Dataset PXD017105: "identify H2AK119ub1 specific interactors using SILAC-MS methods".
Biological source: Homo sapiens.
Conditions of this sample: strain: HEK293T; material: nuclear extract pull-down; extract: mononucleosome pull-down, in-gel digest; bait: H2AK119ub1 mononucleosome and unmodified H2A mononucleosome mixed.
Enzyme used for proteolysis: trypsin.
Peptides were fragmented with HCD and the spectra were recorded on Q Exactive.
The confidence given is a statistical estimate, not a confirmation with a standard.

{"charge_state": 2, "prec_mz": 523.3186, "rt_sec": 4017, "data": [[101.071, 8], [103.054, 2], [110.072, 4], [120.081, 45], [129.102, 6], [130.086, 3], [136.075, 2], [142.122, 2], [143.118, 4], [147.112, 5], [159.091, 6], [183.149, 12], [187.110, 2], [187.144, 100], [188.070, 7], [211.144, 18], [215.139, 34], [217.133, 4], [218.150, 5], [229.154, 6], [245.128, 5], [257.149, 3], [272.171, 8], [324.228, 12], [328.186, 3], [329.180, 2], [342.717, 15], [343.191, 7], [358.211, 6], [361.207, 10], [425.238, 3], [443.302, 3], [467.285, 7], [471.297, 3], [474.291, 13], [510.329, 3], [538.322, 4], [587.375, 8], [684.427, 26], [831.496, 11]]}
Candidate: TLFPLIE[Methyl]AK [90%]
Modified residues: methylation on E7; Molecular formula: C51H84N10O13; Monoisotopic mass: 1044.6219 Da; Error: +0.7 ppm; Bond coverage: 7 of 8; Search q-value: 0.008; Source protein: X-ray repair cross-complementing protein 5 (XRCC5, P13010); Taxon: Homo sapiens
Assignments: 187.14 = a2, 120.08 = immonium F, 215.14 = b2, 684.43 = y6, 211.14 = int. PL, 342.72 = y6(2+), 474.29 = y4, 183.15 = int. PL-28, 324.23 = int. PLI, 831.50 = y7, 361.21 = y3, 587.38 = y5, 467.29 = int. PLIE[Methyl], 129.10 = y1-18, 358.21 = int. LFP, 229.15 = int. IE[Methyl]-28, 218.15 = y2, 147.11 = y1, 245.13 = int. FP, 217.13 = int. FP-28, 538.32 = int. PLIE[Methyl]A, 471.30 = int. LFPL, 328.19 = int. IE[Methyl]A, 257.15 = int. IE[Methyl], 130.09 = y1-17